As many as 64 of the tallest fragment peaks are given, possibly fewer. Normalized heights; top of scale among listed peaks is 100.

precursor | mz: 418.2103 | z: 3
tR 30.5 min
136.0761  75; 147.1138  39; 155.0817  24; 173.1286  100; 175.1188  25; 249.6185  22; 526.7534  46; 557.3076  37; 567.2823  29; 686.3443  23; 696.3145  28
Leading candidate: SLRAEEYQEK
Certainty: 0.90
Not ruled out: none in contention
Modified residues: none
Formula: C53H85N15O20
Theoretical neutral mass: 1251.6095 Da
Error: -0.4 ppm
Protein match: N-terminal kinase-like protein (Scyl1, Q9EQC5)
Organism: Mus musculus
Neutral mass: 1251.609 Da
Order taken from the database: S1-L2, R3-E5, Y7-E9
Fragment ions: {"136.0761": "immonium Y", "147.1138": "y1", "173.1286": "a2", "526.7534": "y8++", "557.3076": "b5", "567.2823": "y4", "686.3443": "b6", "696.3145": "y5"}

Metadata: The sample analysed here came from Mus musculus. The sample was digested using trypsin. Fragmentation was carried out by HCD, with Orbitrap Exploris 480 as the instrument.